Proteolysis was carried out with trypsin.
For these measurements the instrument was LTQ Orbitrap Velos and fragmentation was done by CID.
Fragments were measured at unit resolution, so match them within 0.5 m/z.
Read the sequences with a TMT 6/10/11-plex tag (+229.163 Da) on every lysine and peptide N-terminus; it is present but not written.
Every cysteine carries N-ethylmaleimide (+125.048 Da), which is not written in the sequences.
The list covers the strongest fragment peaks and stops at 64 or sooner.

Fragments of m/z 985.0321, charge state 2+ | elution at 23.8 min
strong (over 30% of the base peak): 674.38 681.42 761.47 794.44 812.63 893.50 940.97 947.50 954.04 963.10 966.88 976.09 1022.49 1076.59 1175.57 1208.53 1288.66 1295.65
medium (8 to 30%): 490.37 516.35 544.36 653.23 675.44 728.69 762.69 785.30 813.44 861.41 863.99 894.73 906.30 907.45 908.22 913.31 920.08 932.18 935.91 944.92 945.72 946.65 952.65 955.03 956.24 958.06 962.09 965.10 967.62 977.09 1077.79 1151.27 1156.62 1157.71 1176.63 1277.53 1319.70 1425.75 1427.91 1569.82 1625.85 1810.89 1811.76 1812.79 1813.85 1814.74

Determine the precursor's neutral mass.
By the relation M = (m/z − 1.00728) × 2, M is 1968.050 Da.

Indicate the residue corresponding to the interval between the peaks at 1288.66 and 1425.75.
Subtraction gives 137.09, which matches the residue mass of histidine (H) (137.06).

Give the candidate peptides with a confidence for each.
* ENAHIVEWSPSGGK (prob. 0.99)

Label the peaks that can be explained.
| m/z | ion |
|---|---|
| 490.37 | y3 |
| 674.38 | y5 |
| 761.47 | y6 |
| 947.50 | y7 |
| 1076.59 | y8 |
| 1175.57 | y9 |
| 1288.66 | y10 |
| 1425.75 | y11 |
| 544.36 | b3 |
| 681.42 | b4 |
| 794.44 | b5 |
| 893.50 | b6 |
| 1022.49 | b7 |
| 1208.53 | b8 |
| 1295.65 | b9 |
| 516.35 | a3 |
| 976.09 | prec-H2O++ |
| 675.44 | y5 isotope |
| 1176.63 | y9 isotope |

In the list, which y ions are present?
y3, y5, y6, y7, y8, y9, y10 and y11.